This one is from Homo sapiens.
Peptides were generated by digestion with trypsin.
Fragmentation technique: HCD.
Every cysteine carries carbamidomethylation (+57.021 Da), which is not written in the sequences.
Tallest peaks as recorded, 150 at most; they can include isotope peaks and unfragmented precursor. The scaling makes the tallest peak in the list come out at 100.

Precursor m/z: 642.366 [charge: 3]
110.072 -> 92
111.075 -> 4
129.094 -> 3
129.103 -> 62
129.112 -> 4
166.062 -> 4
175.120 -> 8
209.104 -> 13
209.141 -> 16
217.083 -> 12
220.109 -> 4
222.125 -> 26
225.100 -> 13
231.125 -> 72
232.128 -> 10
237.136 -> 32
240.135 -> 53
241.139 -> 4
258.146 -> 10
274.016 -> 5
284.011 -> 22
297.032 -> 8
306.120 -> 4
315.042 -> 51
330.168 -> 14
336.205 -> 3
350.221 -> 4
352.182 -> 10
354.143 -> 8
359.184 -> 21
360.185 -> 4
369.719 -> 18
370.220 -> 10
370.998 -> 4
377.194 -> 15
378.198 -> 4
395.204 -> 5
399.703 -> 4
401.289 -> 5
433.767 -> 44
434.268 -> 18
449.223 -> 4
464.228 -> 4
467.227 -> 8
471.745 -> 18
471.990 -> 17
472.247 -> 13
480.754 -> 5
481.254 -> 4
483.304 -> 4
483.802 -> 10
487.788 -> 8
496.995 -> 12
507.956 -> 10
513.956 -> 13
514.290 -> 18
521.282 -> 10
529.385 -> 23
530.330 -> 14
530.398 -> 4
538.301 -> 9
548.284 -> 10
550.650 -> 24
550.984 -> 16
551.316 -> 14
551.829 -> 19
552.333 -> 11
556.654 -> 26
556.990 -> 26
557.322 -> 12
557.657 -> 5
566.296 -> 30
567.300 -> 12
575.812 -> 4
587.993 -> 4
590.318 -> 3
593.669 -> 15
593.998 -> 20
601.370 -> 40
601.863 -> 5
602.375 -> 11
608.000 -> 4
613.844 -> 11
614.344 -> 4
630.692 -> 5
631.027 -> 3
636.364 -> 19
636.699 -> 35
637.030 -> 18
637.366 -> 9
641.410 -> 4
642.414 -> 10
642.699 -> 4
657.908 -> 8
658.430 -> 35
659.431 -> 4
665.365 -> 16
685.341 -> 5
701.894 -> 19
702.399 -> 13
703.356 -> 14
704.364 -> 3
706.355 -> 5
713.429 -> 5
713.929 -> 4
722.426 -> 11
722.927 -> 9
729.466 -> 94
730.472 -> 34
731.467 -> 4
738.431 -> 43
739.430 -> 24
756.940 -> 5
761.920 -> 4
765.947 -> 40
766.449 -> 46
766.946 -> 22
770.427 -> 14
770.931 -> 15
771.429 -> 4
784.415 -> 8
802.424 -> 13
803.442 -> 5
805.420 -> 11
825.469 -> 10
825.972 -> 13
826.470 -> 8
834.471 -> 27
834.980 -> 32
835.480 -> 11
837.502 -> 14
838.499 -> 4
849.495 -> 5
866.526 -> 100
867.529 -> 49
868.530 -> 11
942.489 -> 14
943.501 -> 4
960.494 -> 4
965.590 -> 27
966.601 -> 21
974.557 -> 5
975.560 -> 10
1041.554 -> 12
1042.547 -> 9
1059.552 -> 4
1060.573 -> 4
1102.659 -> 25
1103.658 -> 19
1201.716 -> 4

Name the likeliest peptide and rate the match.
EKHSELVHVHAELLRK
Probability: 99%
Also possible: n/a

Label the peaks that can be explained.
| m/z | ion |
|---|---|
| 110.072 | immonium H |
| 111.075 | immonium H isotope |
| 129.103 | y1-H2O |
| 209.104 | int(HA) |
| 209.141 | int(VH-CO) |
| 217.083 | int(SE) |
| 225.100 | int(HS) |
| 237.136 | int(VH) |
| 240.135 | b2-H2O |
| 241.139 | b2-H2O isotope |
| 258.146 | b2 |
| 330.168 | int(SEL) |
| 336.205 | int(VHV) |
| 350.221 | int(LVH) |
| 354.143 | int(HSE) |
| 377.194 | b3-H2O |
| 378.198 | b3-H2O isotope |
| 395.204 | b3 |
| 433.767 | y7 2+ |
| 434.268 | y7 2+ isotope |
| 464.228 | b4-H2O |
| 467.227 | int(HSEL) |
| 471.745 | b8-H2O 2+ |
| 472.247 | b8-H2O 2+ isotope |
| 480.754 | b8 2+ |
| 481.254 | b8 2+ isotope |
| 483.304 | y8 2+ |
| 521.282 | b9-H2O 2+ |
| 529.385 | y4 |
| 551.829 | y9 2+ |
| 552.333 | y9 2+ isotope |
| 556.654 | y14 3+ |
| 556.990 | y14 3+ isotope |
| 557.322 | y14 3+ 2nd isotope |
| 557.657 | y14 3+ 3rd isotope |
| 601.370 | y10 2+ |
| 636.364 | prec-H2O 3+ |
| 636.699 | prec-NH3 3+ |
| 637.030 | prec-NH3 3+ isotope |
| 637.366 | prec-NH3 3+ 2nd isotope |
| 657.908 | y11 2+ |
| 658.430 | y5 |
| 659.431 | y5 isotope |
| 706.355 | b6-H2O |
| 713.429 | y12-H2O 2+ |
| 713.929 | y12-H2O 2+ isotope |
| 722.426 | y12 2+ |
| 722.927 | y12 2+ isotope |
| 729.466 | y6 |
| 730.472 | y6 isotope |
| 756.940 | y13-H2O 2+ |
| 765.947 | y13 2+ |
| 766.449 | y13 2+ isotope |
| 766.946 | y13 2+ 2nd isotope |
| 803.442 | b14-NH3 2+ |
| 805.420 | b7-H2O |
| 825.469 | y14-H2O 2+ |
| 825.972 | y14-NH3 2+ |
| 826.470 | y14-NH3 2+ isotope |
| 834.471 | y14 2+ |
| 834.980 | y14 2+ isotope |
| 835.480 | y14 2+ 2nd isotope |
| 849.495 | y7-NH3 |
| 866.526 | y7 |
| 867.529 | y7 isotope |
| 868.530 | y7 2nd isotope |
| 942.489 | b8-H2O |
| 943.501 | b8-H2O isotope |
| 960.494 | b8 |
| 965.590 | y8 |
| 966.601 | y8 isotope |
| 1041.554 | b9-H2O |
| 1059.552 | b9 |
| 1102.659 | y9 |
| 1103.658 | y9 isotope |
| 1201.716 | y10 |